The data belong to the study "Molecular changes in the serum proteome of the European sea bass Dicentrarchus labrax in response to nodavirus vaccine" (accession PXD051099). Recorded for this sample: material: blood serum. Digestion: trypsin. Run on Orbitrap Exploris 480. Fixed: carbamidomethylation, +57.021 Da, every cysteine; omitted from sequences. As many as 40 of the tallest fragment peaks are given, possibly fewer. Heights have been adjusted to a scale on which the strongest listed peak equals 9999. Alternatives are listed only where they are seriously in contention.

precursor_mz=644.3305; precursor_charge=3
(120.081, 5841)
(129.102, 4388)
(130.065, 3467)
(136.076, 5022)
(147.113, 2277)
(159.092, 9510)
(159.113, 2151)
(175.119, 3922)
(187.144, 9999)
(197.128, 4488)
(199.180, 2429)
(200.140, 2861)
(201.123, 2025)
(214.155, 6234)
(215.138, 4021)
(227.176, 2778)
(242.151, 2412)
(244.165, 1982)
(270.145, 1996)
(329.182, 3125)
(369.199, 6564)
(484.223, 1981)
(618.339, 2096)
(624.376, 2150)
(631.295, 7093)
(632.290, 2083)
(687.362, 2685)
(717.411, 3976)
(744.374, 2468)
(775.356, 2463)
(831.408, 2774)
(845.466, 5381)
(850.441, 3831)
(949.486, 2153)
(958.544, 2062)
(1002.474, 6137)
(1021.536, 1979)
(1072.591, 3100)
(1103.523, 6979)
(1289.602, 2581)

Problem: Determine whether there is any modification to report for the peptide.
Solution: No, nothing to report.

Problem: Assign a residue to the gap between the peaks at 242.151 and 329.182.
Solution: The gap is 87.031, which matches serine (S), residue mass 87.032.

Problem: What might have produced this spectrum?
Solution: QLSVTLWTGNSIFDHGR - 0.99

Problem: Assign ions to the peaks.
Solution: internal TL-CO at 187.144; immonium W at 159.092; y5 at 631.295; y10 at 1103.523; y3 at 369.199; a2 at 214.155; y9 at 1002.474; immonium F at 120.081; internal TL-H2O at 197.128; internal TL at 215.138; y1 at 175.119; b3 at 329.182; y7 at 831.408; y11 at 1289.602; y6 at 744.374; b2 at 242.151; b6-H2O at 624.376; internal LS at 201.123; y4 at 484.223

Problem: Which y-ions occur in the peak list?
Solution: y1, y3, y4, y5, y6, y7, y9, y10 and y11.

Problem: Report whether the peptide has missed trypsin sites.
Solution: Missed sites: 0.

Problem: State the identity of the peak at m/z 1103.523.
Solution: m/z 1103.523 is y10: the last 10 residues (TGNSIFDHGR), charge 1+.